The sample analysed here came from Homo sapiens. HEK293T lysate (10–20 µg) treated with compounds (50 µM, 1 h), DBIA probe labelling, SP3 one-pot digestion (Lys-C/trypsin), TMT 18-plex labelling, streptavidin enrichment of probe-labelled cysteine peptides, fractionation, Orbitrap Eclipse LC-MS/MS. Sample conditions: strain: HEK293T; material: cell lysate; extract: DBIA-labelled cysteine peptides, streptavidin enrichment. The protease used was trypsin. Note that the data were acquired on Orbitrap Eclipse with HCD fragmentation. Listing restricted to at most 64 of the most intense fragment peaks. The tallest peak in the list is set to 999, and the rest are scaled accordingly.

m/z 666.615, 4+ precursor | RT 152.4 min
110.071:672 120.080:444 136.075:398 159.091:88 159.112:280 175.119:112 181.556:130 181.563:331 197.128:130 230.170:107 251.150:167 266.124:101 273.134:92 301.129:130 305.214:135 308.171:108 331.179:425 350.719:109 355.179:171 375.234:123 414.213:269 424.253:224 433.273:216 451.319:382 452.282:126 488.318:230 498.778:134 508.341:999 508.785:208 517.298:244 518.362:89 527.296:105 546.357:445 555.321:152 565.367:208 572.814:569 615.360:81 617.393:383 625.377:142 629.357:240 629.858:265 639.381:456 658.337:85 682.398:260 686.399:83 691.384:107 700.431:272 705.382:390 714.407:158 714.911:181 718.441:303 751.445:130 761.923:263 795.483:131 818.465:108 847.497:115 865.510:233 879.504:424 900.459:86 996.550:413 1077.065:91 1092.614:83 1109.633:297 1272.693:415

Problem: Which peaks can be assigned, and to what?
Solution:
y1 +K[+304.2071] 451.319
y2 +G 508.341
y3 +M 639.381
y5 +TC[+57.0215] 900.459
b2 +[+304.2071]-AG 433.273
b3 +I 546.357
b4 +A 617.393
b5 +T 718.441
b6 +F 865.510
b7 +M 996.550
b8 +I 1109.633
b9 +Y 1272.693
b10++ +H 705.382
b11++ +L 761.923
b12++ +I 818.465
b5-H2O 700.431
b6-H2O 847.497
a3 518.362
int. HL 251.150
int. YH-CO 273.134
int. YH 301.129
int. IYH 414.213
int. IYHL 527.296
immonium H 110.071
immonium F 120.080
immonium Y 136.075
whole tag 305.214

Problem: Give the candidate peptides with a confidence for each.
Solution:
#1 [+304.2071]-AGIATFMIYHLIQTC[+57.0215]MGK[+304.2071] (0.99)

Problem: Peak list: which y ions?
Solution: y1, y2, y3 and y5.

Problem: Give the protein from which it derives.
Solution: Cysteine-rich protein 2-binding protein (KAT14, Q9H8E8), residues 713 to 730.

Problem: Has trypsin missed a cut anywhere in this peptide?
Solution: No, none.